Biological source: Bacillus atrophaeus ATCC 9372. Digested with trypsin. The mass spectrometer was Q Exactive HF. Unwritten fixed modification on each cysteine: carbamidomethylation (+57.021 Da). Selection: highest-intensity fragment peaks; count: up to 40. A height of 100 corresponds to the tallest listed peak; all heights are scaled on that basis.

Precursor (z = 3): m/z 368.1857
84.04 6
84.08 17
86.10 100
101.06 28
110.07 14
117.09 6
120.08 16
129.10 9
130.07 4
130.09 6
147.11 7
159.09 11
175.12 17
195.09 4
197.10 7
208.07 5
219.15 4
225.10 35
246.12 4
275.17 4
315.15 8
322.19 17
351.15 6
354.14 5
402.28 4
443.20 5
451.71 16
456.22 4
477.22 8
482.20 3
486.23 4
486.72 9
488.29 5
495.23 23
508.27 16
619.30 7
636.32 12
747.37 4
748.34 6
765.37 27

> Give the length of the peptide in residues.
8 residues long.

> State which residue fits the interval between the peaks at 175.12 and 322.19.
Taking the difference yields 147.07, in agreement with phenylalanine (F), residue mass 147.07.

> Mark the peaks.
86.10 → Imm-L/I
225.10 → internal SH
765.37 → y5
495.23 → y7++
175.12 → y1
322.19 → y2
508.27 → y3
451.71 → y6++
120.08 → Imm-F
110.07 → Imm-H
636.32 → y4
159.09 → Imm-W
486.72 → y7-NH3++
197.10 → internal SH-CO
619.30 → y4-NH3
748.34 → y5-NH3
84.04 → Imm-E-H2O
354.14 → internal SHE
443.20 → y6-NH3++
246.12 → y3-NH3++
482.20 → internal SHEQ

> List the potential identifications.
LSHEQWFR, very strong

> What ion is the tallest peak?
Assignment for m/z 86.10: Imm-L/I, i.e. the immonium ion of leucine or isoleucine.

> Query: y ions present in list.
y1, y2, y3, y4, y5, y6 and y7.